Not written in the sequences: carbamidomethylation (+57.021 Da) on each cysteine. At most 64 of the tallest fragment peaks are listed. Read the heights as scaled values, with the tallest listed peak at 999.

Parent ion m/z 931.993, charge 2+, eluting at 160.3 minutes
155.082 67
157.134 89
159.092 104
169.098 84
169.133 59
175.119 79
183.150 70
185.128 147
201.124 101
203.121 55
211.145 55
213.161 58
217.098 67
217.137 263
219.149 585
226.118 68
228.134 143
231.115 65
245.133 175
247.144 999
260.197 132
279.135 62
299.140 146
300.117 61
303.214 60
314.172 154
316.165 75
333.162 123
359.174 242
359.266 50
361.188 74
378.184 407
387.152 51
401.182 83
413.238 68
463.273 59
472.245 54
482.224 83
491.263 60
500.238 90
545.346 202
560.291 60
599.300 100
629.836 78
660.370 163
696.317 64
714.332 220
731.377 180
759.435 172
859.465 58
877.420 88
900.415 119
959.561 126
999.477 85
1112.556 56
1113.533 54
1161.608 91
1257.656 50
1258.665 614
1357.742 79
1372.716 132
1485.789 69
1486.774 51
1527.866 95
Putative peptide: FVMLNPSDSIVDWVLK (confidence 0.99)
Molecular formula: C87H135N19O24S
Calculated monoisotopic mass: 1861.9648 Da
Backbone bonds with an ion: 11 of 15
Protein: Fumarate hydratase class I (fumA, Q1LL24)
Protein positions: 174-189
Protein's organism: Cupriavidus metallidurans
Precursor neutral mass: 1861.971 Da
Peak annotations: 260.197 y2, 359.266 y3, 545.346 y4, 660.370 y5, 759.435 y6, 959.561 y8, 1161.608 y10, 1258.665 y11, 629.836 y11++, 1372.716 y12, 1485.789 y13, 247.144 b2, 378.184 b3, 491.263 b4, 219.149 a2, 463.273 a4, 201.124 SI internal, 203.121 VM-CO internal, 213.161 IV internal, 217.137 ML-CO internal, 228.134 LN internal, 231.115 VM internal, 245.133 ML internal, 300.117 PSD internal, 359.174 MLN internal, 387.152 PSDS internal, 401.182 VDW internal, 500.238 PSDSI internal, 599.300 PSDSIV internal, 159.092 imm W

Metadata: The sample was sourced from Cupriavidus metallidurans CH34. Experimental condition: medium: Tris-buffered mineral salt medium with sodium gluconate. The peptides result from digestion with trypsin. Acquisition details: instrument Orbitrap Exploris 480, fragmentation HCD.